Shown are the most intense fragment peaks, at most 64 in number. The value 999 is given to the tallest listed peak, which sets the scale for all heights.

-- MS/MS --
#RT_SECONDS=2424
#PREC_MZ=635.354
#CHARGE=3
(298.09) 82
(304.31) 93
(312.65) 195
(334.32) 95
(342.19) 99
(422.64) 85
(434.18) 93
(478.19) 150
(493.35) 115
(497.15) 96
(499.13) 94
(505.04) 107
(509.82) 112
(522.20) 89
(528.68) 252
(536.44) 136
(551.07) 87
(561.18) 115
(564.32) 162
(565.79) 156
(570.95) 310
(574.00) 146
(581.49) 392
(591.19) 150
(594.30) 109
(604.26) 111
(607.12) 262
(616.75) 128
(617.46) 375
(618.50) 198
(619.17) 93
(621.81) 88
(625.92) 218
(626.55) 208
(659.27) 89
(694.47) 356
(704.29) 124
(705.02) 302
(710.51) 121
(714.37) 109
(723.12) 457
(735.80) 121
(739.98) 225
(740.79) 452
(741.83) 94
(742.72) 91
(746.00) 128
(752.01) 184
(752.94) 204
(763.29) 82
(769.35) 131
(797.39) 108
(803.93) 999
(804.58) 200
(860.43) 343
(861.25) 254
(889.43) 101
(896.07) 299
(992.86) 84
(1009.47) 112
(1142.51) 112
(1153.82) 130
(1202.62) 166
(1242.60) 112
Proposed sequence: IALQADGTWSKAALGFVR [0.99]
Modifications: none; Calculated mass: 1903.0316 Da; Share of listed intensity explained: 27%; Cleavages seen: 9 of 17; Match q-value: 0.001; Protein match: Glycine--tRNA ligase beta subunit (glyS, A0A2T5IKB5); Taxon: Trichococcus patagoniensis
Fragment ions: 803.93 y15++; 860.43 y16++; 896.07 y17++; 739.98 y14++; 478.19 y4; 591.19 y5; 536.44 y15+++; 704.29 y13++; 1242.60 b12; 714.37 b14++; 594.30 b6-H2O; 497.15 b5; 522.20 b10++; 621.81 b12++; 298.09 b3

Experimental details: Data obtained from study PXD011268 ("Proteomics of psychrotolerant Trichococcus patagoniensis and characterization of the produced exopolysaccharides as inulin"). Sample from Trichococcus patagoniensis. Sample conditions: strain: DSM 18806T; material: cells; treatment: growth at 0 °C; extract: French press lysate, in-gel tryptic digest; fraction: gel slice b. Enzymatic digestion was performed using trypsin. Spectra from LTQ Orbitrap, fragmentation method CID. Low-resolution MS/MS; allow 0.5 m/z on fragment masses.